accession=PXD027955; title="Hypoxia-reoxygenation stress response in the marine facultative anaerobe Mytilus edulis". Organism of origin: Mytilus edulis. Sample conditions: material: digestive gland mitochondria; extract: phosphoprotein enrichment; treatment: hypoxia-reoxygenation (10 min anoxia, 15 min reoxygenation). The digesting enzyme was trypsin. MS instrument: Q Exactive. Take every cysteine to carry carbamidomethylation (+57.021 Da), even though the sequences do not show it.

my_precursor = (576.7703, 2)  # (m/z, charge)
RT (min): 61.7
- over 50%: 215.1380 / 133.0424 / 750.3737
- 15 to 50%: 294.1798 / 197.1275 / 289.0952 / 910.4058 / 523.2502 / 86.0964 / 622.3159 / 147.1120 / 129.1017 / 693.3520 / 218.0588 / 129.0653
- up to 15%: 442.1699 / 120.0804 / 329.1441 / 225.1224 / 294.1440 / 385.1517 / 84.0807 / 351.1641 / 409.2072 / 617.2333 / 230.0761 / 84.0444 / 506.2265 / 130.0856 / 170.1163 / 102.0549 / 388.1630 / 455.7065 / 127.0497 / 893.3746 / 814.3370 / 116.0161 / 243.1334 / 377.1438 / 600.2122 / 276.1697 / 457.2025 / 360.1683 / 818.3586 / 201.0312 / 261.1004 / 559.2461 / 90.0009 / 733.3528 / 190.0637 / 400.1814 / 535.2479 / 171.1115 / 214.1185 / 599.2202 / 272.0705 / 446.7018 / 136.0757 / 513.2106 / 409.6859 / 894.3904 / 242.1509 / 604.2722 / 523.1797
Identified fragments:
mz,ion
147.1120,y1
294.1798,y2
409.2072,y3
523.2502,y4
622.3159,y5
693.3520,y6
750.3737,y7
910.4058,y8
455.7065,y8++
243.1334,b2
129.1017,y1-H2O
130.0856,y1-NH3
276.1697,y2-H2O
506.2265,y4-NH3
733.3528,y7-NH3
893.3746,y8-NH3
446.7018,y8-H2O++
225.1224,b2-H2O
385.1517,b3-H2O
442.1699,b4-H2O
513.2106,b5-H2O
102.0549,a1
215.1380,a2
129.0653,internal GA
171.1115,internal AV
190.0637,internal CG-CO
214.1185,internal VN
218.0588,internal CG
230.0761,internal ND
289.0952,internal CGA
329.1441,internal VND
377.1438,internal NDF
388.1630,internal CGAV
400.1814,internal AVND
84.0444,immonium E-H2O
84.0807,immonium K-NH3
86.0964,immonium L/I
120.0804,immonium F
133.0424,immonium C(cam)
Sequences that fit:
1) EICGAVNDFK, 99%
Modifications: only the fixed ones; Molecular formula: C49H77N13O17S; Bonds covered: 8 of 9; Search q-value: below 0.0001; Protein match: Phospholipid scramblase (MEDL_27430, A0A8S3S5J4); Taxon: Mytilus edulis; Stretches of unproven order: E1-I2